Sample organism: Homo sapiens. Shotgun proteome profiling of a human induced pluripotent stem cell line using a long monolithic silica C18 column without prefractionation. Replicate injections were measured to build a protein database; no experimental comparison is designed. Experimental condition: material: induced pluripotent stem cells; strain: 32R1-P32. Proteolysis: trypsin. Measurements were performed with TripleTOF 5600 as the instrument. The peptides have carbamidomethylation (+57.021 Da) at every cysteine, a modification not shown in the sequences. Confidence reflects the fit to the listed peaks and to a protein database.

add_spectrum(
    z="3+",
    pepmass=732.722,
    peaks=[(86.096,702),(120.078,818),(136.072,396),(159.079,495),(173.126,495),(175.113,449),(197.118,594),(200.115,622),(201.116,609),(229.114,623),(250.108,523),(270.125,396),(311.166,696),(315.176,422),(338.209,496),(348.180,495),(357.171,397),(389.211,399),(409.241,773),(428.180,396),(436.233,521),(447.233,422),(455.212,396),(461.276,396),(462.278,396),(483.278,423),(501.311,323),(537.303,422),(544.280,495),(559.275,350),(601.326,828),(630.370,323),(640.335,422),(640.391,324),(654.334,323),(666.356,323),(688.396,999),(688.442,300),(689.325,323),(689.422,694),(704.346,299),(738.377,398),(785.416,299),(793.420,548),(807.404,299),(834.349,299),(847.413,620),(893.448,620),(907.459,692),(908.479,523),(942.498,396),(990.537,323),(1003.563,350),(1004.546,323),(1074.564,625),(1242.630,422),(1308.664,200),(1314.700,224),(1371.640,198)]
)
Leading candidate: (pyro)-QLLAQQLGAESADSIGAVLNSK [very likely]
Modified residues: cyclisation to pyroglutamate on the N-terminus | Molecular formula: C94H158N26O34 | Calculated mass: 2195.1434 Da | Matched intensity: 17% | Bonds covered: 7 of 21 | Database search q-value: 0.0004 | Organism: Homo sapiens | Observed mass: 2195.144 Da | Stretches of unproven order: Q1-L3, Q6-S11, A12-D13, S14-I15, G16-V18, L19-K22
Peak identities:
y7	688.396
b4	409.241
Imm-L/I	86.096
y11	1074.564
b3	338.209
b5	537.303
y4	461.276
b13	1308.664